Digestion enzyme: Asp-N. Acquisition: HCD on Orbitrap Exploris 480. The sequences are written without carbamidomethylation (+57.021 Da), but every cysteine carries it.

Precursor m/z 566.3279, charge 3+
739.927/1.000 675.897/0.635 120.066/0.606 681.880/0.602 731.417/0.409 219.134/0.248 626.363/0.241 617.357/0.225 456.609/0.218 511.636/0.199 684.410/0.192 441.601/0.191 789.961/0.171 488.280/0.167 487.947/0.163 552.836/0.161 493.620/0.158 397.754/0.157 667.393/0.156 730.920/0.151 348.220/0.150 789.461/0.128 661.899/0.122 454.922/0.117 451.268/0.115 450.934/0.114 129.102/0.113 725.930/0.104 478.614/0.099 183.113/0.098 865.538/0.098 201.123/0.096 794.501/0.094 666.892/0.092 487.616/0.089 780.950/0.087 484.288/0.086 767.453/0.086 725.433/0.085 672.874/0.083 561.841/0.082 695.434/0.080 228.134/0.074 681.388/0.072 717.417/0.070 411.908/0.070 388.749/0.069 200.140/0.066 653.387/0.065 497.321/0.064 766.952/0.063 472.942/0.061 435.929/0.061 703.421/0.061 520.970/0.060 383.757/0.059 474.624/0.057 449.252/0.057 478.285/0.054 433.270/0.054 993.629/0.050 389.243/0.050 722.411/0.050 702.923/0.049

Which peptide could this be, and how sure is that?
APRKNKVAKEEVQVT
Match confidence: 0.99
Alternative assignments: n/a

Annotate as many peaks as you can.
y1 120.066
y2 219.134
b6 695.434
b6(2+) 348.220
b7 794.501
b7(2+) 397.754
b8 865.538
b8(2+) 433.270
b9 993.629
b9(2+) 497.321
b10(2+) 561.841
b11(2+) 626.363
b12(2+) 675.897
b13(2+) 739.927
b14(2+) 789.461
y2-H2O 201.123
b7-H2O(2+) 388.749
b7-NH3(2+) 389.243
b10-H2O(2+) 552.836
b11-H2O(2+) 617.357
b12-H2O(2+) 666.892
b13-H2O(2+) 730.920
b13-NH3(2+) 731.417
b14-NH3(2+) 780.950
internal-AK 200.140
internal-VQ 228.134
b14(2+) 13C 789.961

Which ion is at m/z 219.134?
The peak at m/z 219.134 is the ion y2, which here means the last 2 residues (VT), charge 1+.

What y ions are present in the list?
y1 and y2.